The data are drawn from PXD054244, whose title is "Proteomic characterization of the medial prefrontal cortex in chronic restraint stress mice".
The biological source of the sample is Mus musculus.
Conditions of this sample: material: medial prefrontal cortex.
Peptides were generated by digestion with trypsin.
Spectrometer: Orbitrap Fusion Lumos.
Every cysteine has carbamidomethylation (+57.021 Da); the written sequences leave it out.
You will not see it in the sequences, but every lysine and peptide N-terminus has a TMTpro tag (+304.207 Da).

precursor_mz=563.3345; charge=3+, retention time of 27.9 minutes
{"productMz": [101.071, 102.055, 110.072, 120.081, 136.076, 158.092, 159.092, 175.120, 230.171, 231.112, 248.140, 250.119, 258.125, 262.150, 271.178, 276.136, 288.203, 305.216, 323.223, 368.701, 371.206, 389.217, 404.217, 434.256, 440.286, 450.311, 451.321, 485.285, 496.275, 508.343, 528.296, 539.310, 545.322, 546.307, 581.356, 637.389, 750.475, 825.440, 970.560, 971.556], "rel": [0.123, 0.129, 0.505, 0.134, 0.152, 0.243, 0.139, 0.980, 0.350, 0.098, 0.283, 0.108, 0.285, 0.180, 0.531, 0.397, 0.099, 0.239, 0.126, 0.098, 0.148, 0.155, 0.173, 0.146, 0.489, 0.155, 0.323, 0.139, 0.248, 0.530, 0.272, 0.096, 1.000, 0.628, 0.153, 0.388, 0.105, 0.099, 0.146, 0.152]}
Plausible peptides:
- IYAGTGALEGK - 99%
Elemental formula: C64[13C]14H128N14[15N]4O22
Calculated monoisotopic mass: 1686.9802 Da
Precursor mass error: +0.9 ppm
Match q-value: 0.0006
Protein: Synaptojanin-1 (Synj1, Q8CHC4)
Location: 439-449
Observed mass: 1686.982 Da
Order not fixed by the main ion series: I1-Y2, A3-A7
Fragment annotation: 545.32: y9-H2O²⁺, 508.34: y2, 637.39: y3, 451.32: y1, 305.22: whole tag, 581.36: b2, 136.08: imm Y, 102.06: imm E, 750.48: y4